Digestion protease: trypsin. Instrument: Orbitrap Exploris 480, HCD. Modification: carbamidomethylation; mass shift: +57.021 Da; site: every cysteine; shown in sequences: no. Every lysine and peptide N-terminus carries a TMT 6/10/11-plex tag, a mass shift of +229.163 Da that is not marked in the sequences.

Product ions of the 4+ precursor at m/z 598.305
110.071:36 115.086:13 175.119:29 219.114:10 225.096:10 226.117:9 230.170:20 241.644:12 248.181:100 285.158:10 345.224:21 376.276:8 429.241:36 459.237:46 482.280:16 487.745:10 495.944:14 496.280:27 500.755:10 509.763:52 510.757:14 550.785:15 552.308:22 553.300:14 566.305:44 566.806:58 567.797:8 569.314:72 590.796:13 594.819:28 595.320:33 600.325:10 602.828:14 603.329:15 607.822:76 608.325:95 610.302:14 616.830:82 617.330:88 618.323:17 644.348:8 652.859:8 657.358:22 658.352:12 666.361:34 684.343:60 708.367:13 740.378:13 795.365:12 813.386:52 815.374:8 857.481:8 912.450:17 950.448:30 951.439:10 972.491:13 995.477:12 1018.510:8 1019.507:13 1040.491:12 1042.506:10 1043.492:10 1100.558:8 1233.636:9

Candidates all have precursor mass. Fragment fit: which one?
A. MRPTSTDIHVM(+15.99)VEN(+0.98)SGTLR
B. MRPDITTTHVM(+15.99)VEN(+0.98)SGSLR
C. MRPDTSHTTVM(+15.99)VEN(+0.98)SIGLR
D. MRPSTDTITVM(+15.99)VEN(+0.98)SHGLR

Which one? D, MRPSTDTITVM(+15.99)VEN(+0.98)SHGLR. Matches (b and y ions) = 4 for A, 1 for B, 5 for C and 15 for D.

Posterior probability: 99%
Matched peaks:
b9-H2O^2+ isotope	608.325
b9^2+ isotope	617.330
b9^2+	616.830
b9-H2O^2+	607.822
y5	569.314
y6	684.343
b8^2+ isotope	566.806
y7	813.386
b7^2+	509.763
b6^2+	459.237
b8^2+	566.305
Imm-H	110.071
b10^2+	666.361
y1	175.119
b10-H2O^2+	657.358
y3	345.224
cleaved tag	230.170
y8	912.450
y4	482.280
y7-H2O	795.365
y4^2+	241.644
int. SH	225.096
y5^2+	285.158
b7-H2O^2+	500.755
b17-NH3^2+	1043.492
b7	1018.510